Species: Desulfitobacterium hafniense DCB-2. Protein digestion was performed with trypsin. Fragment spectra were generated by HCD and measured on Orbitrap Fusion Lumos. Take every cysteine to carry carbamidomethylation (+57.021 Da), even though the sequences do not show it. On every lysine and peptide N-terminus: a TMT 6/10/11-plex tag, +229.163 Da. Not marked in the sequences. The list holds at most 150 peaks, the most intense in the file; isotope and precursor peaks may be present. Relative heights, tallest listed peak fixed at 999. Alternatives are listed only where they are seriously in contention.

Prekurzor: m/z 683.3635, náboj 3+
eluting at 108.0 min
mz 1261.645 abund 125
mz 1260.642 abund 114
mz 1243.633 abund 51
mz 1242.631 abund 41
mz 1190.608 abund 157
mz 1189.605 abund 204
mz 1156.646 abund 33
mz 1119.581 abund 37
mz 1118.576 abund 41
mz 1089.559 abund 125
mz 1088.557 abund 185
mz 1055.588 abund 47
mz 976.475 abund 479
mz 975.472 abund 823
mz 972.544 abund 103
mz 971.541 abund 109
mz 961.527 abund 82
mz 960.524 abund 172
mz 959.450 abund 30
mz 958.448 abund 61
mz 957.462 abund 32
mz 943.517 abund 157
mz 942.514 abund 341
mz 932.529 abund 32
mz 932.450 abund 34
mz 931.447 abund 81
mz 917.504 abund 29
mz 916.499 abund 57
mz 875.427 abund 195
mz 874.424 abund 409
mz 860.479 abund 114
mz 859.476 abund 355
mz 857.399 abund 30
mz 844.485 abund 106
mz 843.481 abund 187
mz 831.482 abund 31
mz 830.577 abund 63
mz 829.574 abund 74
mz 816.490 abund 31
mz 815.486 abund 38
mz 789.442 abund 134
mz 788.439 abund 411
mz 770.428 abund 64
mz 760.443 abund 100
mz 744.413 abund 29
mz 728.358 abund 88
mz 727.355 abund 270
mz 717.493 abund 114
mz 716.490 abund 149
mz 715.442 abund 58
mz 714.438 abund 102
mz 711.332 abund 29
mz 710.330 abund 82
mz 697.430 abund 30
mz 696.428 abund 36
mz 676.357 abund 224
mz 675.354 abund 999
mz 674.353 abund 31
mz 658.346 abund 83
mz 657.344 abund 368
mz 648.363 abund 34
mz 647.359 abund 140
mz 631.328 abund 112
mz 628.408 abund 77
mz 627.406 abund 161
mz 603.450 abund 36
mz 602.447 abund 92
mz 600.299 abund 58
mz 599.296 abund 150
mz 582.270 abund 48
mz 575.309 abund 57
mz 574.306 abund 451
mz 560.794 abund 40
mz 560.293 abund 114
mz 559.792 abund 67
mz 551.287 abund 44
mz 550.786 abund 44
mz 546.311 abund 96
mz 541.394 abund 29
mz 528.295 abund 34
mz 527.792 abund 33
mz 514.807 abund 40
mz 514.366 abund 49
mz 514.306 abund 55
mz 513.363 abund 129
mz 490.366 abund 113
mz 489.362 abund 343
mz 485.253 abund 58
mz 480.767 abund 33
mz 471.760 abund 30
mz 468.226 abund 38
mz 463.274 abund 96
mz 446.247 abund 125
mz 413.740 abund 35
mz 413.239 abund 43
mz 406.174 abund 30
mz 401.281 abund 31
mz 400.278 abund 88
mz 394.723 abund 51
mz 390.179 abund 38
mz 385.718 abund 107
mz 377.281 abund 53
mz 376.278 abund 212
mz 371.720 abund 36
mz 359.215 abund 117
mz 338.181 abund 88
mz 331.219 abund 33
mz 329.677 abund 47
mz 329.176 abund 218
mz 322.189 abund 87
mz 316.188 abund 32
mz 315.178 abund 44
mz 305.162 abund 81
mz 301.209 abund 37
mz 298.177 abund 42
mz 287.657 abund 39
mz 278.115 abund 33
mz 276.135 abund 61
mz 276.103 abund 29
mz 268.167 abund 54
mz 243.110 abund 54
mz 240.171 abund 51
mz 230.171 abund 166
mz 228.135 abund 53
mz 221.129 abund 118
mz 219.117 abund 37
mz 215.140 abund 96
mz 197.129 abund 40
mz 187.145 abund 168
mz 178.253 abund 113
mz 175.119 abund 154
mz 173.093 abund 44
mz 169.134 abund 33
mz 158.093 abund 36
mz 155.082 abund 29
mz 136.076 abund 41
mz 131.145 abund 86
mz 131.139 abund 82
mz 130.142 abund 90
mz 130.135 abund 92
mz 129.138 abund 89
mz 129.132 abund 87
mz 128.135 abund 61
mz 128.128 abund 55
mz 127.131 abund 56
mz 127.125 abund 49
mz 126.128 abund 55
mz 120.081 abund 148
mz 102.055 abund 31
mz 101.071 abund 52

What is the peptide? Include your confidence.
ESQTLATITFQNYFR [99%]

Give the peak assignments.
Q immonium = 101.071 | E immonium = 102.055 | F immonium = 120.081 | reporter = 126.128 | reporter = 127.125 | reporter = 127.131 | reporter = 128.128 | reporter = 128.135 | reporter = 129.132 | reporter = 129.138 | reporter = 130.135 | reporter = 130.142 | reporter = 131.139 | reporter = 131.145 | Y immonium = 136.076 | int(AT-H2O) = 155.082 | y1-NH3 = 158.093 | int(AT) = 173.093 | y1 = 175.119 | int(TL-CO) = 187.145 | int(TL-H2O) = 197.129 | int(TL) = 215.140 | intact tag = 230.171 | int(QN) = 243.110 | int(FQ) = 276.135 | int(NY) = 278.115 | int(TIT-H2O) = 298.177 | y2-NH3 = 305.162 | int(TIT) = 316.188 | y2 = 322.189 | a1 = 331.219 | b1 = 359.215 | int(FQN) = 390.179 | int(QNY) = 406.174 | b2 = 446.247 | y3-NH3 = 468.226 | y3 = 485.253 | a3 = 546.311 | b3 = 574.306 | b3 M+1 = 575.309 | y4-NH3 = 582.270 | y4 = 599.296 | y4 M+1 = 600.299 | a4 = 647.359 | a4 M+1 = 648.363 | b4-H2O = 657.344 | b4-H2O M+1 = 658.346 | b4 = 675.354 | b4 M+1 = 676.357 | y5-NH3 = 710.330 | y5-NH3 M+1 = 711.332 | y5 = 727.355 | y5 M+1 = 728.358 | a5 = 760.443 | b5-H2O = 770.428 | b5 = 788.439 | b5 M+1 = 789.442 | a6 = 831.482 | y6-NH3 = 857.399 | b6 = 859.476 | b6 M+1 = 860.479 | y6 = 874.424 | y6 M+1 = 875.427 | a7 = 932.529 | b7-H2O = 942.514 | b7-H2O M+1 = 943.517 | y7-H2O = 957.462 | y7-NH3 = 958.448 | y7-NH3 M+1 = 959.450 | b7 = 960.524 | b7 M+1 = 961.527 | y7 = 975.472 | y7 M+1 = 976.475 | b8-H2O = 1055.588 | y8 = 1088.557 | y8 M+1 = 1089.559 | b9-H2O = 1156.646 | y9 = 1189.605 | y9 M+1 = 1190.608 | y10-H2O = 1242.631 | y10-H2O M+1 = 1243.633 | y10 = 1260.642 | y10 M+1 = 1261.645
Looks chimeric with: AVLNSEQM(ox)VLNIIK, 3+, precursor 682.74. Ions: y1 = 376.278 | b2 = 400.278 | y2 = 489.362 | b3 = 513.363 | y3 = 602.447 | b4 = 627.406 | b5 = 714.438 | y4 = 716.490 | y5 = 829.574 | b6 = 843.481 | b7 = 971.541 | b8 = 1118.576